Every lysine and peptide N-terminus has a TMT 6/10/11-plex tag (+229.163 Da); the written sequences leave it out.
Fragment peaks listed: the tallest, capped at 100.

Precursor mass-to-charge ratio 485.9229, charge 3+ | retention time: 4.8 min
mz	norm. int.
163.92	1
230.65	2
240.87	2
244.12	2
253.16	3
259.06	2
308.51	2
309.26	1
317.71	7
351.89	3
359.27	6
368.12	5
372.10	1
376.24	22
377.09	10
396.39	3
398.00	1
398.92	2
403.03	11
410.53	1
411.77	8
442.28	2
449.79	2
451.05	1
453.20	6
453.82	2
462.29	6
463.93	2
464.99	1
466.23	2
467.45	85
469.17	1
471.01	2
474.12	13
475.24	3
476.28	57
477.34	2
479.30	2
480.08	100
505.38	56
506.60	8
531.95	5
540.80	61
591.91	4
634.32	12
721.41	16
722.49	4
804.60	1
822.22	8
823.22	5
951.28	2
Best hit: TSSSETEEK (secure, 99%)
Chemical formula: C54[13C]8H104N12[15N]2O25 | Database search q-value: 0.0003 | Protein's organism: Homo sapiens | Observed mass: 1454.747 Da | Order taken from the database: T1-E5
Annotation:
| m/z | ion |
|---|---|
| 317.71 | y3 2+ |
| 368.12 | y4 2+ |
| 376.24 | y1 |
| 411.77 | b6 2+ |
| 467.45 | b7-H2O 2+ or y6-H2O 2+ |
| 476.28 | y6 2+ or b7 2+ |
| 480.08 | precursor-H2O 3+ |
| 505.38 | y2 |
| 531.95 | b8-H2O 2+ |
| 540.80 | b8 2+ |
| 634.32 | y3 |
| 721.41 | b5 |
| 722.49 | b5 13C |
| 822.22 | b6 |
| 823.22 | b6 13C |

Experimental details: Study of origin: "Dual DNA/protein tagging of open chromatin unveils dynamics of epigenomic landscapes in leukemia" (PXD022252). Taxon: Homo sapiens. Sample details: material: nuclear lysate; extract: streptavidin enrichment of biotin-tagged chromatin proteins. The enzyme used for digestion was trypsin. The spectra come from LTQ Orbitrap, and fragmentation was by CID. The fragment scans are low resolution (about ±0.5 m/z).